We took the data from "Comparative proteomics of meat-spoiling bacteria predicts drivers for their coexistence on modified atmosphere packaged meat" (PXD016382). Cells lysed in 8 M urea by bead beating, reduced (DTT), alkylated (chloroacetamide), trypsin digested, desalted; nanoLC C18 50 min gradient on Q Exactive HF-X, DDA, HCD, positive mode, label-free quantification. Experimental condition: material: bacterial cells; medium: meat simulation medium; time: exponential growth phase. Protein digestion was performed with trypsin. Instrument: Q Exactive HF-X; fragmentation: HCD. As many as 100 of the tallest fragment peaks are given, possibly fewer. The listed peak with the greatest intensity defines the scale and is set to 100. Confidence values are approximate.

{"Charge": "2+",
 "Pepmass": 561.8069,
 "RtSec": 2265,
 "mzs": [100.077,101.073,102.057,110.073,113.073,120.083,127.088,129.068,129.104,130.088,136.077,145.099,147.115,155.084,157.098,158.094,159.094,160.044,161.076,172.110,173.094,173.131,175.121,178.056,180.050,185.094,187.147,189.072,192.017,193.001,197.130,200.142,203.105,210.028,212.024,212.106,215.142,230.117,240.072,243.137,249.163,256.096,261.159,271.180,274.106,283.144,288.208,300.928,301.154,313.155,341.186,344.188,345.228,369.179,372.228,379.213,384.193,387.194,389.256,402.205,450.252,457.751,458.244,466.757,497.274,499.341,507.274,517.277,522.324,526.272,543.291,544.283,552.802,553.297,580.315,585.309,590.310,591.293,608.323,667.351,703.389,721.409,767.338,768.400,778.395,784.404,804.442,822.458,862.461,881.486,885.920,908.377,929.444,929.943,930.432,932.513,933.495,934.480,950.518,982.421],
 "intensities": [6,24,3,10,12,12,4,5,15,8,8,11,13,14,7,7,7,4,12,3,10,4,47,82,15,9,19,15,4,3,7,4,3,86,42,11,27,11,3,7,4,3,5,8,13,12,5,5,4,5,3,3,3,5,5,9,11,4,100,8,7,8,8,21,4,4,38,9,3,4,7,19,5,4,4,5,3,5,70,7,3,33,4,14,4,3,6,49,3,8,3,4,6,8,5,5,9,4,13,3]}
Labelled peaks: 175.12 is y1, 379.21 is y3, 450.25 is y4, 507.27 is y5, 608.32 is y6, 721.41 is y7, 822.46 is y8, 950.52 is y9, 173.09 is b2, 301.15 is b3, 402.21 is b4, 158.09 is y1-NH3, 590.31 is y6-H2O, 591.29 is y6-NH3, 804.44 is y8-H2O, 932.51 is y9-H2O, 933.50 is y9-NH3, 466.76 is y9-H2O++, 517.28 is y10-H2O++, 155.08 is b2-H2O, 283.14 is b3-H2O, 384.19 is b4-H2O, 497.27 is b5-H2O, 145.10 is a2, 552.80 is precursor-H2O++, 553.30 is precursor-NH3++, 212.11 is TGA-H2O internal, 230.12 is TGA internal, 101.07 is Q immonium, 120.08 is F immonium
Peptide: ATQTLTGAGFR (99%)
Modified residues: none
Chemical formula: C48H79N15O16
Error: +14.5 ppm
Explained intensity: 39%
Backbone bonds with an ion: 8 of 10
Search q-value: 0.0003
Taxon: Leuconostoc gelidum
Observed mass: 1121.599 Da
Residues whose order the peaks leave open: A1-T2, G9-F10